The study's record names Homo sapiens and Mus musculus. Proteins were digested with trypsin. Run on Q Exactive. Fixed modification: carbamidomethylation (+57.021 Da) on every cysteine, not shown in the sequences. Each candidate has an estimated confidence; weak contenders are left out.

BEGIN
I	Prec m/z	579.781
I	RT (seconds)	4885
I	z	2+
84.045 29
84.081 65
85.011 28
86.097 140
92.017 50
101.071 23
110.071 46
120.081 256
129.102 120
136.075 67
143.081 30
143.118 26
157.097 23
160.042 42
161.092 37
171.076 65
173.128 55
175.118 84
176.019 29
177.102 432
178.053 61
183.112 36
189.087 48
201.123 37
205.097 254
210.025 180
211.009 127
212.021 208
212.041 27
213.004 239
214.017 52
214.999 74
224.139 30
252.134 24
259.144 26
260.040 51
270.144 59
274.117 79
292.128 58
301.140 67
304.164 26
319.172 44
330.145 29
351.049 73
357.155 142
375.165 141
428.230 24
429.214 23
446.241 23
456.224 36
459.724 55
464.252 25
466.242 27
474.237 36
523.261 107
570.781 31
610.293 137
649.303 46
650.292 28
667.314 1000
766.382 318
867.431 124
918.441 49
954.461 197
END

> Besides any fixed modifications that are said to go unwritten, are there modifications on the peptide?
No.

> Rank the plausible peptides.
- GFSTVGSGFGSR [99%]

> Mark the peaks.
y1 (175.118) | y3 (319.172) | y4 (466.242) | y5 (523.261) | y6 (610.293) | y7 (667.314) | y8 (766.382) | y9 (867.431) | y10 (954.461) | b2 (205.097) | b3 (292.128) | y7-18 (649.303) | y7-17 (650.292) | b3-18 (274.117) | b4-18 (375.165) | b5-18 (474.237) | a2 (177.102) | internal VG-28 (129.102) | internal VG (157.097) | internal ST-28 (161.092) | internal ST-18 (171.076) | internal TV-28 (173.128) | internal TV-18 (183.112) | internal ST (189.087) | internal TV (201.123) | imm. F (120.081)

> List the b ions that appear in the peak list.
b2 and b3.

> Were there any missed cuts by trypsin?
No missed sites.

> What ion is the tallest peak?
m/z 667.314 is labelled y7, which refers to the last 7 residues (GSGFGSR), charge 1+.

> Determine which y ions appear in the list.
y1, y3, y4, y5, y6, y7, y8, y9 and y10.